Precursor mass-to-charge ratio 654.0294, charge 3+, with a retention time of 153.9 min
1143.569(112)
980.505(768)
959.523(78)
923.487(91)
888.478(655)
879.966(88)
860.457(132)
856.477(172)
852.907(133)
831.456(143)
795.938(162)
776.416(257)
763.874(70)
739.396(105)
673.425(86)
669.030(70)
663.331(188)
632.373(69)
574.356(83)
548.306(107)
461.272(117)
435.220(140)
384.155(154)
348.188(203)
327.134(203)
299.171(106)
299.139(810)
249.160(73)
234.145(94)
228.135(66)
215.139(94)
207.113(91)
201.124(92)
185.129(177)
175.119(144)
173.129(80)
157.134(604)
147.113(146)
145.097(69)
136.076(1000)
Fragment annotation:
147.113	y1 +K
234.145	y2 +S
348.188	y3 +N
461.272	y4 +I
574.356	y5 +I
673.425	y6 +V
739.396	y12^2
795.938	y13^2 +I
831.456	y14^2 +A
888.478	y15^2 +N
185.129	b2 +AI
299.171	b3 +N
856.477	y15-CH4SO^2
879.966	y15-NH3^2
157.134	a2
Best hit: AINAIRPM(ox)EFQVIINSK, 0.99
Mods: oxidation on M8
Calculated mass: 1959.0612 Da
Precursor error: +2.7 ppm
Intensity explained: 37%
Cleavages seen: 10 of 16
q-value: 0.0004
Species: Drosophila melanogaster
Likely co-fragmented peptide: YYGFLDLSNSK (2+), giving b2 327.134, b3 384.155, y4 435.220, y5 548.306, y6 663.331, y7 776.416, y8 923.487, y9 980.505, y10 1143.569

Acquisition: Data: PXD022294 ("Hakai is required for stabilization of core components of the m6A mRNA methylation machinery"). Organism: Drosophila melanogaster. Digestion protease: trypsin. Spectra were recorded on Q Exactive Plus using HCD fragmentation.